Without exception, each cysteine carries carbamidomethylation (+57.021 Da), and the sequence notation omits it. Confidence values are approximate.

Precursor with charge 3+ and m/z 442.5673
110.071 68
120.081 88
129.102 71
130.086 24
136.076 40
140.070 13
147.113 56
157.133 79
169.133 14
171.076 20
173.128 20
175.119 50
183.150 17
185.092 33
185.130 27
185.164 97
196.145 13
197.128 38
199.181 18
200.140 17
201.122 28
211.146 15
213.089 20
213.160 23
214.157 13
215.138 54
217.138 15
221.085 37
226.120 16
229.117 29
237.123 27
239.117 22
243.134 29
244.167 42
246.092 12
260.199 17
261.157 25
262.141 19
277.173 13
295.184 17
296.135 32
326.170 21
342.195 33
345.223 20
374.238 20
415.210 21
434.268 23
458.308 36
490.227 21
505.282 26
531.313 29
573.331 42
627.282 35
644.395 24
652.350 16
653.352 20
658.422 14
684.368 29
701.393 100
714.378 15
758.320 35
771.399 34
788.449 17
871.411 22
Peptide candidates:
1) LVELLMHNDNK (very strong, 99%)
Modifications: none | Formula: C57H96N16O18S | Precursor error: -0.6 ppm | Backbone bonds with an ion: 7 of 10 | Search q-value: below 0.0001 | From protein: Importin subunit alpha-7 (KPNA6, Q0V7M0) | Protein positions: 299-309 | Protein's organism: Bos taurus | Residues whose order the peaks leave open: L1-V2, E3-L4, N8-D9
Explained peaks: 147.113 (y1 +K); 261.157 (y2 +N); 490.227 (y4 +ND); 627.282 (y5 +H); 758.320 (y6 +M); 871.411 (y7 +L); 213.160 (b2 +LV); 129.102 (y1-H2O); 130.086 (y1-NH3); 185.164 (a2); 110.071 (H immonium)

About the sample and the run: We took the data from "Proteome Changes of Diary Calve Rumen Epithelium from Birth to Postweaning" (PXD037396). Sample origin: Bos taurus. The sample: strain: Holstein; material: rumen epithelium. The digesting enzyme was trypsin. Run on Q Exactive HF, fragmented with HCD.